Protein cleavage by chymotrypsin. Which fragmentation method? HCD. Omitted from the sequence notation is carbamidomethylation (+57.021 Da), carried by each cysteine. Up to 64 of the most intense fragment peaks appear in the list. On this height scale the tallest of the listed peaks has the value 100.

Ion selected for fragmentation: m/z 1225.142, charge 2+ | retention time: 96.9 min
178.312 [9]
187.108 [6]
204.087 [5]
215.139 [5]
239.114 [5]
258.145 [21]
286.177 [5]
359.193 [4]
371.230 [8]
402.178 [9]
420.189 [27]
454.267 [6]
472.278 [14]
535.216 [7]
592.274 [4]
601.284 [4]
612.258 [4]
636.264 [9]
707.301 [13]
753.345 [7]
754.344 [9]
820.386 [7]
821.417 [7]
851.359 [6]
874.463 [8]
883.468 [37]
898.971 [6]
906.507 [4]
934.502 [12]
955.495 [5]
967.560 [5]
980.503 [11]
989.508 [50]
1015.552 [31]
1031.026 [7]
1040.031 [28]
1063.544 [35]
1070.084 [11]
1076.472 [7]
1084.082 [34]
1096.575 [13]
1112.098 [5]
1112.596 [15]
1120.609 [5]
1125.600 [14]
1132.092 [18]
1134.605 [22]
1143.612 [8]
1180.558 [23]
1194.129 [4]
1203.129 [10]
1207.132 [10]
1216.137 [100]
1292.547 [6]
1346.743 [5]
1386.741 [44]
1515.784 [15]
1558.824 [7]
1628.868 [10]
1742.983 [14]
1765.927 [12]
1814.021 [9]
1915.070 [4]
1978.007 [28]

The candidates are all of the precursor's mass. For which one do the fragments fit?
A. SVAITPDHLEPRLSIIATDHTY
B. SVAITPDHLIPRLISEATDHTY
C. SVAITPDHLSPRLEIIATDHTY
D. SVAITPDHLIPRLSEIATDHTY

A (SVAITPDHLEPRLSIIATDHTY). Counting the matched b and y ions gives 28 for A, 25 for B, 26 for C and 26 for D.

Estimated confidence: 0.99
Ions assigned:
ion	m/z
b2+	187.108
int(IT)	215.139
int(HT)	239.114
b3+	258.145
int(AIT)	286.177
b4+	371.230
y3-H2O+	402.178
y3+	420.189
b5-H2O+	454.267
b5+	472.278
y4+	535.216
int(PDHLE)	592.274
y5+	636.264
y6+	707.301
y7+	820.386
b8+	821.417
y15-H2O++	874.463
y15++	883.468
a9+	906.507
b9+	934.502
y17-H2O++	980.503
y17++	989.508
b19++	1015.552
y18-H2O++	1031.026
y18++	1040.031
b10+	1063.544
b20++	1084.082
y19++	1096.575
b21-H2O++	1125.600
y20++	1132.092
b21++	1134.605
p-H2O++	1216.137
y12+	1386.741
y13+	1515.784
y14+	1628.868
b16+	1742.983
y15+	1765.927
b17+	1814.021
b18+	1915.070
y17+	1978.007